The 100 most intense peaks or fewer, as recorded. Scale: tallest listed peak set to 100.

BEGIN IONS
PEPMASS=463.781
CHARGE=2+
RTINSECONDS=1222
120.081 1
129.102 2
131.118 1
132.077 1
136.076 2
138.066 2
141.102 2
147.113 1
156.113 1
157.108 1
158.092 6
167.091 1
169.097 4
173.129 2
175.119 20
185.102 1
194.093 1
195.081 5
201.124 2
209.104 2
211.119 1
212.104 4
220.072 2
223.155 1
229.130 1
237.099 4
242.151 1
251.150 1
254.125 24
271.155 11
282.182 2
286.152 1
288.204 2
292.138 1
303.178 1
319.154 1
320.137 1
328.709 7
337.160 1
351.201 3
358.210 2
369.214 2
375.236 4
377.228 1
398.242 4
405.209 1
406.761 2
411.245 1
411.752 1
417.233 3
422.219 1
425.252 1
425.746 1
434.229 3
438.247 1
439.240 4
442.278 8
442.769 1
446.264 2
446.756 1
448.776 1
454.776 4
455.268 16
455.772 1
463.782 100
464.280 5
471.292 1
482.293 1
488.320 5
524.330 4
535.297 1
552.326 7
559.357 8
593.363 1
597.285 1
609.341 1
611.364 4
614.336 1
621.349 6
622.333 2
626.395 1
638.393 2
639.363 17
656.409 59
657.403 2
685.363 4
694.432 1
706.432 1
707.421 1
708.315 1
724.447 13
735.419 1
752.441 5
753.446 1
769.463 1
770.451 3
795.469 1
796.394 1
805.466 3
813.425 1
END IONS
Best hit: NRPALSLR
Reliability: 99%
Modifications: none; Molecular formula: C39H71N15O11; Monoisotopic mass: 925.5457 Da; Share of listed intensity explained: 80%
Assigned peaks: internal PA-28 = 141.102, y1-18 = 157.108, y1-17 = 158.092, internal PA = 169.097, internal LS-28 = 173.129, y1 = 175.119, internal LS = 201.124, b4-18^2+ = 211.119, b2-17 = 254.125, b2 = 271.155, internal PAL = 282.182, y2 = 288.204, y6^2+ = 328.709, y3-17 = 358.210, internal PALS = 369.214, y3 = 375.236, y7-17^2+ = 398.242, y7^2+ = 406.761, a4 = 411.245, b4-17 = 422.219, b4 = 439.240, p-18^2+ = 454.776, p-17^2+ = 455.268, p-17^2+ M+1 = 455.772, p^2+ = 463.782, p^2+ M+1 = 464.280, y4-17 = 471.292, y4 = 488.320, a5 = 524.330, b5-17 = 535.297, b5 = 552.326, y5 = 559.357, a6 = 611.364, b6-18 = 621.349, b6-17 = 622.333, y6-18 = 638.393, b6 = 639.363, y6 = 656.409, a7 = 724.447, b7-17 = 735.419, b7 = 752.441, b7 M+1 = 753.446

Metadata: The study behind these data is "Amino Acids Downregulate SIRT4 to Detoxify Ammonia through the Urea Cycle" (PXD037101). The origin of the sample is Mus musculus. Sample details: material: liver; extract: carbamyl-lysine peptide immunoenrichment. Digest: trypsin. The instrument was Orbitrap Fusion Lumos, and the fragmentation method was HCD.